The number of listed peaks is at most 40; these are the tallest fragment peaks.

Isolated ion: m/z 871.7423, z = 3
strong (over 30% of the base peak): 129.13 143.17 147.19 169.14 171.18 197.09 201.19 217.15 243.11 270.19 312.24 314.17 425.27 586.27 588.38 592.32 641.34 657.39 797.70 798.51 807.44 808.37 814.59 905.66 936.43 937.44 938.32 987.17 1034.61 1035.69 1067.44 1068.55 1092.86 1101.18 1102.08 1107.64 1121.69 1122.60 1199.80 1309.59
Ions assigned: 147.19 -> y1; 592.32 -> y6; 807.44 -> y8; 936.43 -> y9; 1067.44 -> y10; 1309.59 -> y12; 905.66 -> y16++; 987.17 -> y17++; 1101.18 -> y19++; 217.15 -> b2; 314.17 -> b3; 641.34 -> b6; 129.13 -> y1-H2O; 808.37 -> y8 13C; 937.44 -> y9 13C; 1068.55 -> y10 13C
Assignment: TDPVDIYKSWVNQMESQTGEASK (99%)
Modified residues: none
Intensity explained: 45%
Protein: Ras GTPase-activating-like protein IQGAP1 (IQGAP1, P46940)
Residues: 1089-1111

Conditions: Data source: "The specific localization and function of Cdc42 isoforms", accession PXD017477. Sampled organism(s): Homo sapiens. Sample details: strain: HEK; material: cell lysate; extract: GFP-Trap immunoprecipitation, on-bead trypsin/LysC digest; time: 2 days after transfection. Protein cleavage by trypsin. The instrument was Orbitrap Fusion, and the fragmentation method was HCD. Fragments were measured at unit resolution, so match them within 0.5 m/z.